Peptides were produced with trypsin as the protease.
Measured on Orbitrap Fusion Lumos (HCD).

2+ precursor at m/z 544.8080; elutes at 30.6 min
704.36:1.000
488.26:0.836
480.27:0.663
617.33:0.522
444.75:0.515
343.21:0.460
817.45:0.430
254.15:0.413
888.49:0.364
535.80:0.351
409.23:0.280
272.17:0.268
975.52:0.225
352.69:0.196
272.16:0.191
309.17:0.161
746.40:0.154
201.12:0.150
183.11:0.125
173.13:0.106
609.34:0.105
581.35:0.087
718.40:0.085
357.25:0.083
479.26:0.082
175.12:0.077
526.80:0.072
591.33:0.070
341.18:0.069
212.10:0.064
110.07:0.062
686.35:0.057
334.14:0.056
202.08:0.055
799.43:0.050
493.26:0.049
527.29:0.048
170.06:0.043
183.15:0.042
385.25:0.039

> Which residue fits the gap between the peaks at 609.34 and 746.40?
Gap of 137.06 observed, consistent with residue mass 137.06 for histidine (H).

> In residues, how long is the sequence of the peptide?
Peptide length = 10 residues.

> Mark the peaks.
y6 (704.36); y9++ (488.26); y4 (480.27); y5 (617.33); y8++ (444.75); y3 (343.21); b8 (817.45); b3-H2O (254.15); y8 (888.49); precursor-H2O++ (535.80); y7++ (409.23); y2 (272.17); y9 (975.52); y6++ (352.69); b3 (272.16); y5++ (309.17); b7 (746.40); b2 (201.12); b2-H2O (183.11); a2 (173.13); b6 (609.34); a6 (581.35); a7 (718.40); a4 (357.25); y9-H2O++ (479.26); y1 (175.12); b6-H2O (591.33); immonium H (110.07); y6-H2O (686.35); b8-H2O (799.43); b4 (385.25)

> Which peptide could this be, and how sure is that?
- LSALSHHAPR - 0.99

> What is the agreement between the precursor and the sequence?
Error in ppm: +11.7 (calculated m/z 544.8016).

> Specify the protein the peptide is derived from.
Dual E2 ubiquitin-conjugating enzyme/E3 ubiquitin-protein ligase BIRC6 (A0A4X1TAP8), residues 4282 to 4291; it is shared, with other genes numbering 21.